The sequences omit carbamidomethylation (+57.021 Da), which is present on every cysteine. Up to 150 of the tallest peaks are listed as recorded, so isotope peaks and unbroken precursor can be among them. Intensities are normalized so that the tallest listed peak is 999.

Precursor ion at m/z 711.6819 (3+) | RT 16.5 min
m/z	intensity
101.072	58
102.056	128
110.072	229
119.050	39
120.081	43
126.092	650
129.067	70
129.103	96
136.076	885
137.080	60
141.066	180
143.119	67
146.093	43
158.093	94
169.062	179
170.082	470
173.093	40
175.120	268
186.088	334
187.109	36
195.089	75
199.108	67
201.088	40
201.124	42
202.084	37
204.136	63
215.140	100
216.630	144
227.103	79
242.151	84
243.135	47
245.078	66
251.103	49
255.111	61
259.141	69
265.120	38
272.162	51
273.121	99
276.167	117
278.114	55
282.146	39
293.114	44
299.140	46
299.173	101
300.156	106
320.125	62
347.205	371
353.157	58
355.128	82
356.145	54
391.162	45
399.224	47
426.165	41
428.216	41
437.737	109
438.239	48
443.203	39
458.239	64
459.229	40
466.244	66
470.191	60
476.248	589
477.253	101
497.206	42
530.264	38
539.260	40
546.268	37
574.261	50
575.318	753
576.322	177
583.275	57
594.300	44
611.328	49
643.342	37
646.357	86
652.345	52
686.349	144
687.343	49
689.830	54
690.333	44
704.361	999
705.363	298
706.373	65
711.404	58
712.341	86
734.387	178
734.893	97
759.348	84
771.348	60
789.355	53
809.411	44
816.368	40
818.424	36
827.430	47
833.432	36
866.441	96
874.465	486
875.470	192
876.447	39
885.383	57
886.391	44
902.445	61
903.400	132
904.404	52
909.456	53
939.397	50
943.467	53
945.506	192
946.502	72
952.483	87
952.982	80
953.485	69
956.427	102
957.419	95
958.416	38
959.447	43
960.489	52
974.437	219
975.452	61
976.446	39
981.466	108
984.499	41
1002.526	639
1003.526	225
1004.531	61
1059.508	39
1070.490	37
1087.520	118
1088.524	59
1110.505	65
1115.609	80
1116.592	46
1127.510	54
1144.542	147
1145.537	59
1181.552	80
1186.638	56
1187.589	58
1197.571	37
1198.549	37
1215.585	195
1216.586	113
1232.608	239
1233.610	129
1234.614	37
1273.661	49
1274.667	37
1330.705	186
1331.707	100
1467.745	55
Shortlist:
#1 ANSYSVHGSALGAK[Malonyl]EVEATR, probability 99%
Calculated monoisotopic mass: 2132.0134 Da; Mass error: +4.9 ppm; Share of listed intensity explained: 51%; Cleavages seen: 15 of 19
Labelled peaks: GA-CO internal = 101.072; imm. E = 102.056; imm. H = 110.072; GA internal = 129.067; imm. Y = 136.076; imm. Y 13C = 137.080; a2 = 158.093; b2-NH3 = 169.062; AT internal = 173.093; y1 = 175.120; b2 = 186.088; SV internal = 187.109; HG internal = 195.089; EA internal = 201.088; NS internal = 202.084; ALG internal = 242.151; SY internal = 251.103; b3-H2O = 255.111; y2-NH3 = 259.141; SAL internal = 272.162; b3 = 273.121; y2 = 276.167; VEA-H2O internal = 282.146; VEA internal = 300.156; y3 = 347.205; HGSA internal = 353.157; b9-H2O(2+) = 443.203; y4-H2O = 458.239; y4 = 476.248; y4 13C = 477.253; y5 = 575.318; y5 13C = 576.322; y6-H2O = 686.349; y6-H2O 13C = 687.343; y6 = 704.361; y6 13C = 705.363; y6 13C2 = 706.373; b7 = 759.348; b15-NH3(2+) = 771.348; b8 = 816.368; b9-H2O = 885.383; b9-H2O 13C = 886.391; b9 = 903.400; b9 13C = 904.404; b10-H2O = 956.427; b10-H2O 13C = 957.419; b10-H2O 13C2 = 958.416; b10 = 974.437; b10 13C = 975.452; b10 13C2 = 976.446; b11-NH3 = 1070.490; b11 = 1087.520; b11 13C = 1088.524; b12-NH3 = 1127.510; b12 = 1144.542; b12 13C = 1145.537; a13 = 1187.589; b13-H2O = 1197.571; b13-NH3 = 1198.549; b13 = 1215.585; b13 13C = 1216.586

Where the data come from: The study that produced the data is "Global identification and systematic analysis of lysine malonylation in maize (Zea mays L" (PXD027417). Species sampled: Zea mays. Recorded for this sample: strain: Qingnong-11; material: young leaves; time: four-leaf stage; setting: greenhouse, 25 °C; extract: anti-malonyllysine antibody enrichment of tryptic peptides. Protein digestion was performed with trypsin. The mass spectrometer used was Q Exactive Plus, with HCD as the fragmentation method.